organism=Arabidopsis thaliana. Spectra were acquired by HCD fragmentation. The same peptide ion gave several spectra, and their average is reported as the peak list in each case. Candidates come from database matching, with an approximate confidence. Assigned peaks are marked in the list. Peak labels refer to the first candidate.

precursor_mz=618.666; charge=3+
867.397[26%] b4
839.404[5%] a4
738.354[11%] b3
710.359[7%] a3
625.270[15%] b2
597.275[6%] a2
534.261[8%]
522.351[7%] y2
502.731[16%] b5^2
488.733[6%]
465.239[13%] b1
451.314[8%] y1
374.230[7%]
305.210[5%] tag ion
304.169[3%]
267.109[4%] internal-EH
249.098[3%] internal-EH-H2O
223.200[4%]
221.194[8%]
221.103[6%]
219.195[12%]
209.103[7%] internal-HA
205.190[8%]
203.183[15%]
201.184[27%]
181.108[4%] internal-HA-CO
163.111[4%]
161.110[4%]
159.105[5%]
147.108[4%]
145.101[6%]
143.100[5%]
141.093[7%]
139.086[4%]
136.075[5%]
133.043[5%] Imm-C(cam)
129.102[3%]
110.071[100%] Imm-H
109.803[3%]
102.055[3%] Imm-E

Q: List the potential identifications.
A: (itraq8)-C(cam)C(cam)LEHAASVAK(itraq8)
Certainty: 99%
Alternative assignments: none found